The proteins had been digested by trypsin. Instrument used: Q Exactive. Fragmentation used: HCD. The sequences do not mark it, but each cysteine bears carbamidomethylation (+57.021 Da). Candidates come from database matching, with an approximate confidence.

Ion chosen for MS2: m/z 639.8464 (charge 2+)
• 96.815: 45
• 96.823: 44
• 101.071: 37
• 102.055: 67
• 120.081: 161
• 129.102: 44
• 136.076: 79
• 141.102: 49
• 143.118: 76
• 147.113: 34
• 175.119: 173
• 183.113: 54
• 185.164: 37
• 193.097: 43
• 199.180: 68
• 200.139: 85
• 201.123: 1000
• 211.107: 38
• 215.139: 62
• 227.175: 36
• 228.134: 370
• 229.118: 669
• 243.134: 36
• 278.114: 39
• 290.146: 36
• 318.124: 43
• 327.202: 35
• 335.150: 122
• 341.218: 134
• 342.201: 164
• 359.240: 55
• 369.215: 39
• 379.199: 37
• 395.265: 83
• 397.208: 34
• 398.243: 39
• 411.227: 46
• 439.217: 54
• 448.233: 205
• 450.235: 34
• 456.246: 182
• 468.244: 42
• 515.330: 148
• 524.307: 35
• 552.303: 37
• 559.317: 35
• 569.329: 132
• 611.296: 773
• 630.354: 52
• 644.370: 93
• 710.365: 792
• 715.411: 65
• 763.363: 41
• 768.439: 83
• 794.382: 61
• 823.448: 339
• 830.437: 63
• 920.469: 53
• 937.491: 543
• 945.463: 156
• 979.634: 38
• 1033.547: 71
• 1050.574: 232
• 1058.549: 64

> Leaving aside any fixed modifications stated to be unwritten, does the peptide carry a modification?
No, nothing to report.

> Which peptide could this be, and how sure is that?
DILNLVYLCR
Estimated confidence: confident

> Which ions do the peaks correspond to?
a2 = 201.12, y5 = 710.37, y4 = 611.30, b2 = 229.12, y7 = 937.49, internal-LN = 228.13, y6 = 823.45, y8 = 1050.57, y3 = 448.23, b4 = 456.25, y1 = 175.12, b3 = 342.20, internal-ILN = 341.22, b5 = 569.33, y2 = 335.15, internal-LN-CO = 200.14, immonium Y = 136.08, y8-NH3 = 1033.55, internal-IL-CO = 199.18, b4-NH3 = 439.22, y7-NH3 = 920.47, y2-NH3 = 318.12, b2-H2O = 211.11, b5-NH3 = 552.30, internal-IL = 227.18, internal-NLV = 327.20

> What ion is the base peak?
Ion: a2. m/z: 201.123. Corresponds to the first 2 residues (DI), charge 1+, minus CO.

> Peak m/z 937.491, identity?
Identity of m/z 937.491: y7 - the last 7 residues (NLVYLCR), charge 1+.